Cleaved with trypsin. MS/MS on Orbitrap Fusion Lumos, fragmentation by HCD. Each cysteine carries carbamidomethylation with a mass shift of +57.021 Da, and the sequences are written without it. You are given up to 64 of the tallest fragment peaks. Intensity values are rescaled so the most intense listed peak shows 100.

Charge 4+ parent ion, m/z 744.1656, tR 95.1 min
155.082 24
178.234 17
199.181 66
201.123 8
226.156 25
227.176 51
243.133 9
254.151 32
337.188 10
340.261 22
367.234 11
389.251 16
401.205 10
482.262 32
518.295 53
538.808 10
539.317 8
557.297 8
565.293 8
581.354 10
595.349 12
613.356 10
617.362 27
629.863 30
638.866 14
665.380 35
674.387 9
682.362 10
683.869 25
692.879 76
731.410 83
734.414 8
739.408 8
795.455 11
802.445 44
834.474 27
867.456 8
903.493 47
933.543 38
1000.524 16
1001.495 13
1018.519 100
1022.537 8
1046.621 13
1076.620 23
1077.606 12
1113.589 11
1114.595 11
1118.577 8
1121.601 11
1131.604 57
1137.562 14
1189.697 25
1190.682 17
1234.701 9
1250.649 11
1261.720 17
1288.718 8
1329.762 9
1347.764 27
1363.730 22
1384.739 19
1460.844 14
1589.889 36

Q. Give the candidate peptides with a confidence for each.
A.
1) LLLLDLSHNGLSALEPGVLDTANVETLR [0.99]

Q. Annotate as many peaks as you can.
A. 155.082 internal-PG, 199.181 a2, 201.123 internal-LS, 227.176 b2, 243.133 internal-LE, 254.151 internal-PGV, 340.261 b3, 367.234 internal-PGVL, 389.251 y3, 401.205 internal-SALE, 482.262 internal-PGVLD, 518.295 y4, 538.808 b10++, 557.297 y10-H2O++, 595.349 b11++, 617.362 y5, 629.863 b12-H2O++, 638.866 b12++, 665.380 b13-H2O++, 674.387 b13++, 683.869 y13-H2O++, 692.879 y13++, 731.410 y6, 795.455 b15++, 802.445 y7, 903.493 y8, 1000.524 y9-H2O, 1001.495 y9-NH3, 1018.519 y9, 1076.620 b10, 1077.606 b21-H2O++, 1113.589 y10-H2O, 1114.595 y10-H2O isotope, 1131.604 y10, 1189.697 b11, 1329.762 b13-H2O, 1347.764 b13, 1384.739 y13, 1460.844 b14, 1589.889 b15